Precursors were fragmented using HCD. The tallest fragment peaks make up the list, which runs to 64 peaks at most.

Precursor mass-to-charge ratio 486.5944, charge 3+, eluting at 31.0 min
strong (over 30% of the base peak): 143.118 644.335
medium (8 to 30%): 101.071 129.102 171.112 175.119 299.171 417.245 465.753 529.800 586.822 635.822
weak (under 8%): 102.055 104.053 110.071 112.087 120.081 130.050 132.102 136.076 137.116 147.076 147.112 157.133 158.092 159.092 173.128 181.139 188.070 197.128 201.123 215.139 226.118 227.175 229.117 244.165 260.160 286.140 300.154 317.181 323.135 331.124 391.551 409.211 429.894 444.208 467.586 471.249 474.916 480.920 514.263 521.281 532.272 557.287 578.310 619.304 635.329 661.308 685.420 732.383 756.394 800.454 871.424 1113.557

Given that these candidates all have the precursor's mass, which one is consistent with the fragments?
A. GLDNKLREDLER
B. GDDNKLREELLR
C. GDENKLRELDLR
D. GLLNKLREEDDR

Candidate A: GLDNKLREDLER.

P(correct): 0.99
Peak labels:
* 175.119 = y1 +R
* 417.245 = y3 +LE
* 532.272 = y4 +D
* 661.308 = y5 +E
* 409.211 = y6^2+ +R
* 465.753 = y7^2+ +L
* 529.800 = y8^2+ +K
* 586.822 = y9^2+ +N
* 391.551 = y9^3+
* 644.335 = y10^2+ +D
* 429.894 = y10^3+
* 467.586 = y11^3+ +L
* 171.112 = b2 +GL
* 286.140 = b3 +D
* 158.092 = y1-NH3
* 514.263 = y4-H2O
* 578.310 = y9-NH3^2+
* 635.329 = y10-H2O^2+
* 635.822 = y10-NH3^2+
* 143.118 = a2
* 480.920 = precursor-NH3^3+
* 201.123 = internal LD-CO
* 229.117 = internal LD
* 102.055 = immonium E
* 112.087 = immonium R-NH3